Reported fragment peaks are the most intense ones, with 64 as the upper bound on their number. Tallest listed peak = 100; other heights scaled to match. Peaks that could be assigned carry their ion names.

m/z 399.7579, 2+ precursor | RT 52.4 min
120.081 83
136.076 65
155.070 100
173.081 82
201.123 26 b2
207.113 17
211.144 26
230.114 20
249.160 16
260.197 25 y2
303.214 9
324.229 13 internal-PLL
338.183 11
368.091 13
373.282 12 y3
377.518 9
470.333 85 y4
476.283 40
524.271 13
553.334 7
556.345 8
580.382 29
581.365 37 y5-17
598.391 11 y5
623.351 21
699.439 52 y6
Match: VTQPLLK (almost certain)
Chemical formula: C37H67N9O10 | Precursor mass error: +0.2 ppm | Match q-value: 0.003 | Protein: DNA mismatch repair protein Msh3 (MSH3, P20585) | Observed mass: 797.501 Da

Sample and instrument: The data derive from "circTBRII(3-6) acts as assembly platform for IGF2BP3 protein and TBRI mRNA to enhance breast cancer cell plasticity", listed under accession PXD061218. Organism: Homo sapiens. Experimental condition: strain: MDA-MB-231; material: cell lysate; extract: RNA pull-down with biotinylated antisense probe, on-bead tryptic digest. The sample was digested using trypsin. Mass spectrometer: Orbitrap Exploris 480. Fragmentation method: HCD.